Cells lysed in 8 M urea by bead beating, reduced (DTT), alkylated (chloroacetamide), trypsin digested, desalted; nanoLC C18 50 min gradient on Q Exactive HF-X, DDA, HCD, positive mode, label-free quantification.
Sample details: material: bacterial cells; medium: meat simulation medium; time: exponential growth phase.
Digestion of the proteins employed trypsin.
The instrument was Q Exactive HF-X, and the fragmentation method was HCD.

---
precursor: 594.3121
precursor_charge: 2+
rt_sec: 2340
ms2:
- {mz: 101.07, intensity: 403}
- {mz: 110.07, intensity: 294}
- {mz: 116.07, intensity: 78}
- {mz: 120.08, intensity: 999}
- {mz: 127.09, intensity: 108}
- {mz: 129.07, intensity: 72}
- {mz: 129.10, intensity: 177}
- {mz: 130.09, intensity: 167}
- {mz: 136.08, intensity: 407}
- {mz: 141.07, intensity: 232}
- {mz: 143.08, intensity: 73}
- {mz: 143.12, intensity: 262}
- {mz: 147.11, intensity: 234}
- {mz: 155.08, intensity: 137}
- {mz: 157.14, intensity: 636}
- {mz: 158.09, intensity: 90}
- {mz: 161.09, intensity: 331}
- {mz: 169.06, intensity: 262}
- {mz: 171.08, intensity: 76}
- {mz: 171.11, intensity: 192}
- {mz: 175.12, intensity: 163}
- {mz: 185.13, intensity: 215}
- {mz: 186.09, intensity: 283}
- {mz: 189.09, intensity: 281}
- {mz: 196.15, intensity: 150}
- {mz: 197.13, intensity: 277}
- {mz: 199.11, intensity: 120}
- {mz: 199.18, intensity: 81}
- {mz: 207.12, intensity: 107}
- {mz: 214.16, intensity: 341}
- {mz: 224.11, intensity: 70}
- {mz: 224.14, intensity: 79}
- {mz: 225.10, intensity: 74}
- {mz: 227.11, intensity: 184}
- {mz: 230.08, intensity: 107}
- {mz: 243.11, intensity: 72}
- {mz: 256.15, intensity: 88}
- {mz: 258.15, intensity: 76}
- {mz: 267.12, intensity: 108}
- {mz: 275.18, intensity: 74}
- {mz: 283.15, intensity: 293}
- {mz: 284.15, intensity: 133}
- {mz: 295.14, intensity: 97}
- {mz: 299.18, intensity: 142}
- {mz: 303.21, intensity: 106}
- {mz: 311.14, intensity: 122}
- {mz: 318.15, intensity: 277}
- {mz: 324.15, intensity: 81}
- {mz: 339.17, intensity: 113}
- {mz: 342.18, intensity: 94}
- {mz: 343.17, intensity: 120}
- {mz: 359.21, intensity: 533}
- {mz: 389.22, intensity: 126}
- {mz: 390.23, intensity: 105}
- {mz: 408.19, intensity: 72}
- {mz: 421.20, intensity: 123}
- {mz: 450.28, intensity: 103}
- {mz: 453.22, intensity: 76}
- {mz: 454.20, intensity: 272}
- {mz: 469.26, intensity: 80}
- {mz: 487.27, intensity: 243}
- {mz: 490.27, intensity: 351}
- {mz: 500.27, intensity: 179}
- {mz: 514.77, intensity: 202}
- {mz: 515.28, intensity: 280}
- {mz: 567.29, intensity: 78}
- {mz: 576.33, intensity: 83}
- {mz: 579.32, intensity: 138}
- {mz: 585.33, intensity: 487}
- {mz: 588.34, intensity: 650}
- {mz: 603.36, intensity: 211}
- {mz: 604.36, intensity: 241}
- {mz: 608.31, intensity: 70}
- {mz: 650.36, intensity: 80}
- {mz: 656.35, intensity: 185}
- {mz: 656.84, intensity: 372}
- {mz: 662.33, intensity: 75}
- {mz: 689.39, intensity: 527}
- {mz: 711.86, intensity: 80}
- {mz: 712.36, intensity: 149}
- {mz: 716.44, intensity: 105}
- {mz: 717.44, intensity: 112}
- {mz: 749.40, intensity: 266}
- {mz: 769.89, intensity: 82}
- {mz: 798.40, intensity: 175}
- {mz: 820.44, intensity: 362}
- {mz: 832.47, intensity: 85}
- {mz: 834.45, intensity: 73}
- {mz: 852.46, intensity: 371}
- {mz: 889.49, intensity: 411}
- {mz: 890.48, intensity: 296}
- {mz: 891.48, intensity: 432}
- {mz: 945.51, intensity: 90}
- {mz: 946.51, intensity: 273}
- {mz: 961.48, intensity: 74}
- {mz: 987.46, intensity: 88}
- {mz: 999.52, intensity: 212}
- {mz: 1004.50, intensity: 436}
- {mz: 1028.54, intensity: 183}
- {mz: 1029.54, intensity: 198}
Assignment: TSFYTPTSGVK
Est. probability: 90%
Modifications: none | Formula: C54H82N12O18 | Precursor mass error: +19.0 ppm | Intensity explained: 25% | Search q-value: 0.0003 | Measured neutral mass: 1186.610 Da | Order not fixed by the main ion series: T1-S2, P6-T7, G9-V10
Ions assigned: 120.08 imm F | 129.10 y1-H2O | 130.09 y1-NH3 | 136.08 imm Y | 147.11 y1 | 161.09 a2 | 171.08 b2-H2O | 189.09 b2 | 303.21 y3 | 318.15 b3-H2O | 343.17 int(PTSG) | 390.23 y4 | 588.34 y6 | 689.39 y7 | 834.45 y8-H2O | 852.46 y8 | 999.52 y9
Apparently also in the isolation window: QINDLITNQK (2+, m/z 593.83): 275.18 y2 | 389.22 y3 | 490.27 y4 | 603.36 y5 | 716.44 y6 | 945.51 y8